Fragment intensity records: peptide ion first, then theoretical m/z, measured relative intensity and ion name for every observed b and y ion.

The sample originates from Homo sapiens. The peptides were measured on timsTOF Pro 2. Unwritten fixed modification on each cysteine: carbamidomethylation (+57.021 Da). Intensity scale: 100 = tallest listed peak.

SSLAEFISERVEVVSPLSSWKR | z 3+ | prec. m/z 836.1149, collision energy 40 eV
359.193 62 b4
480.767 100 y8^2
488.235 52 b5
530.301 44 y9^2
560.785 89 b10^2
674.841 89 b12^2
836.462 56 y14^2
873.494 69 y7
879.979 66 y15^2
936.521 16 y16^2
960.526 34 y8
1009.526 64 b19^2
1010.055 49 y17^2
1059.595 79 y9
1074.576 24 y18^2
1102.565 7 b20^2
1110.095 98 y19^2
1166.637 72 y20^2
1219.632 37 b11
1287.706 27 y11
1447.743 19 b13

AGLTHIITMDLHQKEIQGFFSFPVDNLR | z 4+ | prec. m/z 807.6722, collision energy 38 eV
357.201 53 y6^2
480.257 50 b5
593.341 53 b6
616.341 76 y5
706.425 89 b7
713.394 84 y6
780.422 61 b14^2
844.943 100 b15^2
860.462 30 y7
947.495 43 y8
965.514 70 b17^2
994.025 91 b18^2
1053.540 32 b10
1067.559 69 b19^2
1094.563 61 y9
1184.609 66 b21^2
1298.653 63 y11
1303.683 21 b12

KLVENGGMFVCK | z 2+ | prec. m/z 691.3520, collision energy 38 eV
242.186 47 b2
307.143 100 y2
341.255 46 b3
406.212 82 y3
470.297 74 b4
553.280 52 y4
584.340 15 b5
684.321 34 y5
741.342 35 y6
798.364 58 y7
829.424 44 b8
912.407 34 y8
976.492 88 b9
1041.449 34 y9
1075.560 23 b10
1140.518 63 y10
1235.591 13 b11
1253.602 45 y11

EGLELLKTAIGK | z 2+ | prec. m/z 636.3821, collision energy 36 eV
317.218 84 y3
388.255 47 y4
429.198 79 b4
489.303 74 y5
542.282 60 b5
617.398 40 y6
655.366 100 b6
730.482 56 y7
843.566 35 y8
884.509 67 b8
955.546 40 b9
972.609 47 y9
1068.630 52 b10
1125.651 17 b11
1142.714 34 y11